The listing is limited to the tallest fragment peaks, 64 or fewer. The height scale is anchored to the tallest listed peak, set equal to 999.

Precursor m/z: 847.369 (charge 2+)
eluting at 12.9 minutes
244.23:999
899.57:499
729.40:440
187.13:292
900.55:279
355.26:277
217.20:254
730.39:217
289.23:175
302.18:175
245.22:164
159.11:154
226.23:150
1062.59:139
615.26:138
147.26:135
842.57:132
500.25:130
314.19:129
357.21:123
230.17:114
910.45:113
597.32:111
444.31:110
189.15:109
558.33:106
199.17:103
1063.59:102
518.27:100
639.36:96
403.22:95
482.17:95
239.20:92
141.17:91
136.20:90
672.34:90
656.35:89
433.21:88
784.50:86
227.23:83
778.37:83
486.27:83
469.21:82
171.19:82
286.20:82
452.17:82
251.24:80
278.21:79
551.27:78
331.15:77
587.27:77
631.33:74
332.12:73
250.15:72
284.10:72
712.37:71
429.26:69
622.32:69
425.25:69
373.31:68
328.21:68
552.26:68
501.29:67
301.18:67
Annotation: 147.26 y1 +K, 244.23 y2 +P, 373.31 y3 +E, 444.31 y4 +A, 558.33 y5 +N, 672.34 y6 +N, 729.40 y7 +G, 842.57 y8 +I, 899.57 y9 +G, 1062.59 y10 +Y, 187.13 b2 +GE, 302.18 b3 +D, 403.22 b4 +T, 518.27 b5 +D, 226.23 y2-H2O, 355.26 y3-H2O, 712.37 y7-NH3, 284.10 b3-H2O, 500.25 b5-H2O, 615.26 b6-NH3, 778.37 b7-NH3, 159.11 a2, 136.20 imm Y, 730.39 y7 M+1, 900.55 y9 M+1, 1063.59 y10 M+1
Plausible peptides:
1. GEDTDNYGIGNNAEPK, probability 99%
Modifications: none
Explained intensity: 59%
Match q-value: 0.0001
Species: Apis mellifera
Order not shown by the fragments: G1-E2

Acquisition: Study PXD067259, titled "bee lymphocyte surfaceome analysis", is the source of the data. Species: Apis mellifera. Experimental condition: material: hemocytes; extract: cell-surface tryptic shaving peptides. Proteins were digested with trypsin. Measured on Orbitrap Exploris 240 (HCD). Fragment m/z values are accurate only to about 0.5.